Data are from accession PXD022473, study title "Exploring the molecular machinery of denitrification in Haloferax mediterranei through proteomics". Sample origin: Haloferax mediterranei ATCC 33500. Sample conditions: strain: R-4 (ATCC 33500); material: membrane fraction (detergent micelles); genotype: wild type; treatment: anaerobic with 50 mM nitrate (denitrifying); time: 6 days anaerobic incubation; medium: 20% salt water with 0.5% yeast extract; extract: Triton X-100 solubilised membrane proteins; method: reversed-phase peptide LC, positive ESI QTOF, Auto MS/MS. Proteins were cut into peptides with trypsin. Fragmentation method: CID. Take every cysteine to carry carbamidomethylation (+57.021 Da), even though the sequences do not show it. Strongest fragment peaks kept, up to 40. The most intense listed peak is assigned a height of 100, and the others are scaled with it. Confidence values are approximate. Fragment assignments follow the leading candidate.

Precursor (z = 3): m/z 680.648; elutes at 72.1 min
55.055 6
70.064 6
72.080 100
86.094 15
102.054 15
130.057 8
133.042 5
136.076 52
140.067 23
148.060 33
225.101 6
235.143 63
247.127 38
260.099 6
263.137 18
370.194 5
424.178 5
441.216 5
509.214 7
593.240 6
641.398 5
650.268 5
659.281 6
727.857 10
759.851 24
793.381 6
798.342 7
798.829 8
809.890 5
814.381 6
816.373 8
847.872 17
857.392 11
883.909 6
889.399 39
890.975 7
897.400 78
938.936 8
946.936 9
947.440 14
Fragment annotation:
148.060 y(1)
247.127 y(2)
759.851 y(14)^2
889.399 y(16)^2
938.936 y(17)^2
263.137 b(2)
798.342 b(14)^2
847.872 b(15)^2
897.400 b(16)^2
946.936 b(17)^2
235.143 a(2)
70.064 imm. P
72.080 imm. V
86.094 imm. L/I
102.054 imm. E
133.042 imm. C(cam)
136.076 imm. Y
947.440 b(17)^2+i
Proposed peptides:
1. YVCVPHEQLGM(ox)VGAVVVE + a calcium ion in place of two protons (+37.947 Da) (site open), probability 40%
Precursor neutral mass: 2038.922 Da